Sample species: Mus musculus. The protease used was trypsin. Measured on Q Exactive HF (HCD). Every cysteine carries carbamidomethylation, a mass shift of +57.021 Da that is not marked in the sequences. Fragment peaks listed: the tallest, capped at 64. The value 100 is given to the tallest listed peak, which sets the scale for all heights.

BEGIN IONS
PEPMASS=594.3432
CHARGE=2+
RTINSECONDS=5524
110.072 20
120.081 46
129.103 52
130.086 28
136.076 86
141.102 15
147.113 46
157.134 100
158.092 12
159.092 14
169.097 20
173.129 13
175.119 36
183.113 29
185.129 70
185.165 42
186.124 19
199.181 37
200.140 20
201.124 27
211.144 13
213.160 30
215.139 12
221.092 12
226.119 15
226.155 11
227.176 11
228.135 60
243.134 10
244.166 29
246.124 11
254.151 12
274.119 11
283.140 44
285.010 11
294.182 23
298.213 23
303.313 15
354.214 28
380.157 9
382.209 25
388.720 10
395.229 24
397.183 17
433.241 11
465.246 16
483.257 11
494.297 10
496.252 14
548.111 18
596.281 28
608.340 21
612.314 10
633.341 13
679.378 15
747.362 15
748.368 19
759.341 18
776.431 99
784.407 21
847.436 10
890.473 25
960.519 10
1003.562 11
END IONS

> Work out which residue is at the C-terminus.
Lysine, written K.

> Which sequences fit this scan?
ALINPANVTFK (99%)

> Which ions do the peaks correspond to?
imm F 120.081, y_1-H2O 129.103, y_1-NH3 130.086, y_1 147.113, a_2 157.134, b_2 185.129, internal-NPA 283.140, y_2 294.182, b_3 298.213, internal-PANV 382.209, y_7^2+ 388.720, y_3 395.229, internal-NPAN 397.183, internal-PANVT 483.257, y_4 494.297, y_5 608.340, y_6 679.378, y_7 776.431, y_8 890.473, y_9 1003.562

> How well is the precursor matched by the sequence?
The theoretical value, m/z 594.3428, yields a relative error of +0.7 ppm.

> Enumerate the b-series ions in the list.
b2 and b3.

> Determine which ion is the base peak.
Assignment for m/z 157.134: a_2, i.e. the first 2 residues (AL), charge 1+, minus CO.

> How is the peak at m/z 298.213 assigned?
m/z 298.213 is identified as b_3, representing the first 3 residues (ALI), charge 1+.